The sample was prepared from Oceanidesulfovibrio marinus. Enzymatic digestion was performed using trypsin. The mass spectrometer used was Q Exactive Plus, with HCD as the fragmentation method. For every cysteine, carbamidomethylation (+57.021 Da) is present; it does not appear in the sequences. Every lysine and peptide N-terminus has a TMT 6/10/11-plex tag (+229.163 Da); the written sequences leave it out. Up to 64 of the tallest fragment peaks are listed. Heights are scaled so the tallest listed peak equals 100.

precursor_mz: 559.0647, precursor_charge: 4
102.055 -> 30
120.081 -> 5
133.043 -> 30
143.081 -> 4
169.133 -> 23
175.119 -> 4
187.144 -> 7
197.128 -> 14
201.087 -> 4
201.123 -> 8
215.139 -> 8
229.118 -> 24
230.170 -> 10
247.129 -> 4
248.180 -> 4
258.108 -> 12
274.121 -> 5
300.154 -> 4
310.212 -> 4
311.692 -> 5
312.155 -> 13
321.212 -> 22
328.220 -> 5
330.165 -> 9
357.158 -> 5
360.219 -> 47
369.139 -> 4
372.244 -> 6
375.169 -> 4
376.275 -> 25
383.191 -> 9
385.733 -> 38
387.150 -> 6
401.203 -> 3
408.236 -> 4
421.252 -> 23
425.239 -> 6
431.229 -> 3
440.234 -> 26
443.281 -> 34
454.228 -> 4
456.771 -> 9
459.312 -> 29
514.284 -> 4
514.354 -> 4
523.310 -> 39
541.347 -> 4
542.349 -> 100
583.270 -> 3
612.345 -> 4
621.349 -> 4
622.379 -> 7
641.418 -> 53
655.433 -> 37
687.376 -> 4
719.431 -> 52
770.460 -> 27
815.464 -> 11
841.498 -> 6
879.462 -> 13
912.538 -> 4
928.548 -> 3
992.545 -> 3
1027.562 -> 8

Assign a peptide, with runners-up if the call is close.
AAAVVEAADLTLCPVM(ox)K [99%]

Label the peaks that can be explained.
E immonium (102.06), C(cam) immonium (133.04), internal AA (143.08), internal PV-28 (169.13), internal LT-28 (187.14), internal PV (197.13), internal EA (201.09), internal VE-28 (201.12), internal LT (215.14), internal VE (229.12), tag ion (230.17), internal AAD (258.11), internal LC (274.12), internal VEA (300.15), y3(2+) (311.69), internal DLT-18 (312.16), y4-64(2+) (328.22), internal DLT (330.17), internal CPV (357.16), y4(2+) (360.22), b2 (372.24), internal TLC (375.17), y1 (376.28), internal EAAD (387.15), internal ADLT (401.20), y5-64(2+) (408.24), y5(2+) (440.23), b3 (443.28), y2-64 (459.31), a4 (514.35), y2 (523.31), b4 (542.35), y3 (622.38), b5 (641.42), y4-64 (655.43), y4 (719.43), b6 (770.46), y5-64 (815.46), b7 (841.50), y5 (879.46), b8 (912.54), y6-64 (928.55), y6 (992.55), b9 (1027.56)

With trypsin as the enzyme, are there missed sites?
The peptide contains none.

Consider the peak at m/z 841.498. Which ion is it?
The m/z 841.498 peak is b7, meaning the first 7 residues (AAAVVEA), charge 1+.